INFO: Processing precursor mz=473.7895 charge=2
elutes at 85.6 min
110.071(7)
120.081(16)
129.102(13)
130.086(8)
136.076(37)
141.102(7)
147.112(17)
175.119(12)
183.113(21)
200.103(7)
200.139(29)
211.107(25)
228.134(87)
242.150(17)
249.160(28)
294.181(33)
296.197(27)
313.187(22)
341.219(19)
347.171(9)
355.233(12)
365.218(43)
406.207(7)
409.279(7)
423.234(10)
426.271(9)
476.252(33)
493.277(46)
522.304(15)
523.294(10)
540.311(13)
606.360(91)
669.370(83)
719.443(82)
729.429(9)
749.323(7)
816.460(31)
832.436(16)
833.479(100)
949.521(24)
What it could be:
- INILQAFK	confident, 99%
Chemical formula: C45H75N11O11 | Monoisotopic mass: 945.5648 Da | Mass error: -0.3 ppm | Bond coverage: 6 of 7 | Order not fixed by the main ion series: I1-N2
Ion assignments: {"147.112": "y1", "294.181": "y2", "365.218": "y3", "493.277": "y4", "606.360": "y5", "719.443": "y6", "228.134": "b2", "341.219": "b3", "129.102": "y1-18", "130.086": "y1-17", "476.252": "y4-17", "816.460": "y7-17", "211.107": "b2-17", "200.139": "a2", "200.103": "internal-QA", "242.150": "internal-LQ", "313.187": "internal-LQA", "347.171": "internal-QAF", "355.233": "internal-ILQ", "426.271": "internal-ILQA", "120.081": "imm(F)"}

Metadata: Spermatostyles microdissected from seminal vesicles, sperm removed, solubilised in Laemmli buffer, separated by SDS-PAGE into 4 slices, in-gel trypsin digestion; nanoLC C18 90 min gradient on Orbitrap Fusion Lumos, data-dependent top-20 CID MS/MS. For digestion, trypsin was used. Acquired on Orbitrap Fusion Lumos.